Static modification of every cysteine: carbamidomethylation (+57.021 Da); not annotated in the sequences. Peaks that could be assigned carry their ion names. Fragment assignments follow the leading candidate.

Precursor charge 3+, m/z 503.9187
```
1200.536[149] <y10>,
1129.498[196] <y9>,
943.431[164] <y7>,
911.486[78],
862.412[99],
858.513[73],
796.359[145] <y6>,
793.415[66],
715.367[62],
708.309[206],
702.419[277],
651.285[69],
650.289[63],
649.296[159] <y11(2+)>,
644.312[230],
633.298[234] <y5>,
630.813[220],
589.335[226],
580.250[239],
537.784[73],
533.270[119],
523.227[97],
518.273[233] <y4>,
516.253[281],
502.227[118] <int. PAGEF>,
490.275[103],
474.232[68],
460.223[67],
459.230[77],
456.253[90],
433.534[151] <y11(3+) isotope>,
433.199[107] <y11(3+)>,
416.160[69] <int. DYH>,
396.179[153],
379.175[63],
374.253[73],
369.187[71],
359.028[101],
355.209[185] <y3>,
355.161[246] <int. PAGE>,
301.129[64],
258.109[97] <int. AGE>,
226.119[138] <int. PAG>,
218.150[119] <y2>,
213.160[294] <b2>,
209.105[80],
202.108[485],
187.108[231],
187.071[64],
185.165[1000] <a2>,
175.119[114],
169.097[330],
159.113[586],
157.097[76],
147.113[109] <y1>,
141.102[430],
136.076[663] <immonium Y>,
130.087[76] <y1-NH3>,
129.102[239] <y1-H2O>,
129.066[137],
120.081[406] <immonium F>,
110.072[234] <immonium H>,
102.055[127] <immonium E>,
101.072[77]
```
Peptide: IVPAGEFYDYHAK
Confidence in the match: 0.99
Theoretical neutral mass: 1508.7300 Da
Precursor error: +2.8 ppm
Bond coverage: 10 of 12
Protein match: D-alanine--D-alanine ligase (ddl, Q2SZI1)
Protein's organism: Burkholderia thailandensis
Precursor neutral mass: 1508.734 Da
Order taken from the database: I1-V2, G5-E6

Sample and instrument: Species in the dataset: Homo sapiens and Burkholderia thailandensis. Conditions of this sample: extract: total lysate (input); fraction: gel band 10. The enzyme used for digestion was trypsin. MS instrument: Q Exactive.